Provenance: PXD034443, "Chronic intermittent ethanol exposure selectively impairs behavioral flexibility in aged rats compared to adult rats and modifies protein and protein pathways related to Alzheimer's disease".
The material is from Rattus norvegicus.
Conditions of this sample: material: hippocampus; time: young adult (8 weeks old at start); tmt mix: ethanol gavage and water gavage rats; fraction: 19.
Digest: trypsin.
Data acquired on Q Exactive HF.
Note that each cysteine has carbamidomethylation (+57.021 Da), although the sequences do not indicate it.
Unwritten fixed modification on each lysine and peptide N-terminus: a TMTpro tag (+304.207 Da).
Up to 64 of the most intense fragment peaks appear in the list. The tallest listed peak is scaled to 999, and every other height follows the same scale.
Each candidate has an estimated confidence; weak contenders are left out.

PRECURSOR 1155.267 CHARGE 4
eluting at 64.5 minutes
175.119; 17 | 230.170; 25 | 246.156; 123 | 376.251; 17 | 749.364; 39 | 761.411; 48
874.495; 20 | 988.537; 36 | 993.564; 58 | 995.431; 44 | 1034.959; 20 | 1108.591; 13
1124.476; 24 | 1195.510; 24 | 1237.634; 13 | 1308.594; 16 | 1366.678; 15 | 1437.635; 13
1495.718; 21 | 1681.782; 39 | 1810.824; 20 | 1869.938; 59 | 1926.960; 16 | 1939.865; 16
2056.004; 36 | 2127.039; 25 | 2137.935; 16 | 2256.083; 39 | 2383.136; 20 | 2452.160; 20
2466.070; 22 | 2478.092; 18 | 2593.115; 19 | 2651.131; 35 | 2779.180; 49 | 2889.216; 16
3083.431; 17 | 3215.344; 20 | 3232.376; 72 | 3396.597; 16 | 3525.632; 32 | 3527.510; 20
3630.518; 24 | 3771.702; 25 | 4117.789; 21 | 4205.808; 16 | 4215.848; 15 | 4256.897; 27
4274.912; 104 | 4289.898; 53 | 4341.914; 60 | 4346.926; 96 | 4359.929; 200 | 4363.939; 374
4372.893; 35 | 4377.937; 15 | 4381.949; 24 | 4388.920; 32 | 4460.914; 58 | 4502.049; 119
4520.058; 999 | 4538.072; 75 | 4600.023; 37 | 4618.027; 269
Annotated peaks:
y1+ +R 175.119
y20+ 2478.092
y21+ +D 2593.115
y23+ +GE 2779.180
y27+ 3232.376
y31+ 3630.518
b1+ +A 376.251
b5+ 761.411
b6+ +I 874.495
b7+ +N 988.537
y24-H2O+ 2889.216
y27-NH3+ 3215.344
precursor+ 4618.027
Peptide: AAAQDINPADDPNNQGEDEFEEAEQVREENLPEESEER (0.60)
Neutral mass: 4617.039 Da